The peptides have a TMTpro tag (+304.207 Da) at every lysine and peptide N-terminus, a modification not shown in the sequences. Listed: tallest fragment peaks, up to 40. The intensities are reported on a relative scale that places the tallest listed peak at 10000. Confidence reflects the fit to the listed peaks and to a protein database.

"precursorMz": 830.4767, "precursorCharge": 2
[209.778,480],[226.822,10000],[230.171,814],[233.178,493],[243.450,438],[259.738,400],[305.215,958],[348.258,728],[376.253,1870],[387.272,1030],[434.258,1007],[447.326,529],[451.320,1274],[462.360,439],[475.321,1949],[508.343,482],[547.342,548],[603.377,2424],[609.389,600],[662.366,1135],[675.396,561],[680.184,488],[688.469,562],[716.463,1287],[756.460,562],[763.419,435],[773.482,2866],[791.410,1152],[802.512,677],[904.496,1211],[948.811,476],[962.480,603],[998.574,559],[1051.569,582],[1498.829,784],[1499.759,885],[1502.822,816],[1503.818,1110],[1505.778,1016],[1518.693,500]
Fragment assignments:
y(1) 451.320
y(2) 508.343
y(3) 609.389
y(4) 756.460
b(1) 434.258
b(2) 547.342
b(3) 662.366
b(4) 791.410
b(5) 904.496
b(6) 1051.569
a(4) 763.419
intact tag 305.215
Putative IDs:
1. EIDEIFTGK, secure
Elemental formula: C63[13C]14H124N12[15N]4O23
Calculated monoisotopic mass: 1658.9376 Da
Precursor mass error: +0.7 ppm
Intensity explained: 22%
Backbone bonds with an ion: 8 of 8
Source protein: Adenylosuccinate lyase (purB, Q6MLQ8)
Location: 397-405
Precursor neutral mass: 1658.939 Da
Order taken from the database: none

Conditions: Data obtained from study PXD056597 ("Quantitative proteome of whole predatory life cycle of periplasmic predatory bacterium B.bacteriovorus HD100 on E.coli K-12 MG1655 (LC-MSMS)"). Sample source (organism): Bdellovibrio bacteriovorus HD100. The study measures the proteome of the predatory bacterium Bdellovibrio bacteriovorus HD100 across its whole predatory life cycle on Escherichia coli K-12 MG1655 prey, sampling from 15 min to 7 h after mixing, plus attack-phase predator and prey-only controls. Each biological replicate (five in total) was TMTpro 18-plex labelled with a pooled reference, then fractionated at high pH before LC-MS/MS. Sample details: strain: HD100 and K-12 MG1655; material: cell pellet; genotype: wild type; medium: Ca/HEPES buffer. Protease for the digest: trypsin. Which instrument? Orbitrap Fusion Lumos.